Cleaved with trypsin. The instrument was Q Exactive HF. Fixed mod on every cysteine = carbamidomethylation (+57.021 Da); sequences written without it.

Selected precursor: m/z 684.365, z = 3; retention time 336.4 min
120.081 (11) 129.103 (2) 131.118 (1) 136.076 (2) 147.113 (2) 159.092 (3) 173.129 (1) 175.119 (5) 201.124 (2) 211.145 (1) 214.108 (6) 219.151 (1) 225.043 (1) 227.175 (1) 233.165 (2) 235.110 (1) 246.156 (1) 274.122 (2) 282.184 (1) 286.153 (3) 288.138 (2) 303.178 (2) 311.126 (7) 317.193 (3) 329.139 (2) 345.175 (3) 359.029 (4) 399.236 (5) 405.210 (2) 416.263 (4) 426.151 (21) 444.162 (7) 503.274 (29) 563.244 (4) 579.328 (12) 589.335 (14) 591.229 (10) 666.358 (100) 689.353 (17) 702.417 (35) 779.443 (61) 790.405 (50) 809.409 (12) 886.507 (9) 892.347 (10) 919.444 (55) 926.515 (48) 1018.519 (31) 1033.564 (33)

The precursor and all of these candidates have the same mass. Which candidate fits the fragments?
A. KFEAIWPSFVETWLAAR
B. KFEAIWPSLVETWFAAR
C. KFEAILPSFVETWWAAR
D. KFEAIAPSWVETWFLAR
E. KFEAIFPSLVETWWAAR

Select C (KFEAILPSFVETWWAAR). Matching b and y ions: 5 for A, 5 for B, 14 for C, 4 for D and 12 for E.

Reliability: very high
Fragment ions: 919.444: y7; 790.405: y6; 702.417: b6; 1033.564: b9; 1018.519: y8; 503.274: y4; 689.353: y5; 589.335: b5; 120.081: Imm-F; 886.507: b8; 175.119: y1; 317.193: y3; 159.092: Imm-W; 345.175: y5^2+; 405.210: b3; 246.156: y2; 235.110: internal SF; 211.145: internal LP; 227.175: internal IL